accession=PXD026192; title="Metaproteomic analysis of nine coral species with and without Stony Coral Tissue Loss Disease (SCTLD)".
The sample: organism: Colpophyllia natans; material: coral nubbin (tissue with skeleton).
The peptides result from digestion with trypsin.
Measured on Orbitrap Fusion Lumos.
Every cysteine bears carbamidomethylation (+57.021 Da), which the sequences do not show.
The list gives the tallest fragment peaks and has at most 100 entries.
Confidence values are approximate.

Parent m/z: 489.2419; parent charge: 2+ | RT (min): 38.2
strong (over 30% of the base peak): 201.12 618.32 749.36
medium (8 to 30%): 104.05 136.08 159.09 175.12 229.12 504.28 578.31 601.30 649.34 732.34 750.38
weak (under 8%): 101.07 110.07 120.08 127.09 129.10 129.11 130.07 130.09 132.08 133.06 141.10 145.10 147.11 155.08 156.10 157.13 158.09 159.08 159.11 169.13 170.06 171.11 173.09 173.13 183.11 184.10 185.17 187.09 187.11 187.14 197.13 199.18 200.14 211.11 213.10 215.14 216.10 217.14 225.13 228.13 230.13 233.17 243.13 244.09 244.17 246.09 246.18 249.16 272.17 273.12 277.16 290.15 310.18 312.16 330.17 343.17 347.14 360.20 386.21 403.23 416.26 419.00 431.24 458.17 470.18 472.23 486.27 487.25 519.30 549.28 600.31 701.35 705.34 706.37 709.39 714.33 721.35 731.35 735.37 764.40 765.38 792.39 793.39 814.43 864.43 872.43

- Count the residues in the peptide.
  The peptide has 9 residues.

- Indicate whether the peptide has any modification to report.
  None to report.

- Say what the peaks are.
  y3 +RID at 403.23; y4 +T at 504.28; y5 +N at 618.32; y7 +SS at 792.39; b3 +NAS at 273.12; y2-H2O at 229.12; y4-H2O at 486.27; y5-H2O at 600.31; y5-NH3 at 601.30; a2 at 158.09; immonium R at 129.11

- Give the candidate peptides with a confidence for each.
  NASSNTRID (confidence 90%)

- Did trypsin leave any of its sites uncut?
  The sequence shows 1: after R7.

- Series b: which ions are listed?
  b3.

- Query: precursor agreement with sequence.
  m/z calculated: 489.2360. Resulting error: +12.1 ppm.